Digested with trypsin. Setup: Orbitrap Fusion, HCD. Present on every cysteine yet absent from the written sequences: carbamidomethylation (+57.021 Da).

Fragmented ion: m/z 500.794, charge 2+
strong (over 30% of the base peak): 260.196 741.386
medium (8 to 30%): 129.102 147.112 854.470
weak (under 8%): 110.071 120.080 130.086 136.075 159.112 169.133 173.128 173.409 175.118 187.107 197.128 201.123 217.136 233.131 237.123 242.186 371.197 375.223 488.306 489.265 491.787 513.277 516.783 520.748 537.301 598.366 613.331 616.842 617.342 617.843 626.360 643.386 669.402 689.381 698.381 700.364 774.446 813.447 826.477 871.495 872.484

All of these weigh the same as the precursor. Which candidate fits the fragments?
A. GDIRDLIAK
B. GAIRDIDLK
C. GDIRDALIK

B, that is, GAIRDIDLK.

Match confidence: secure
Explained peaks: 147.112 y1, 260.196 y2, 375.223 y3, 488.306 y4, 513.277 b5, 626.360 b6, 741.386 b7, 371.197 b7²⁺, 854.470 b8, 129.102 y1-H2O, 130.086 y1-NH3, 242.186 y2-H2O, 598.366 a6, 826.477 a8, 491.787 precursor-H2O²⁺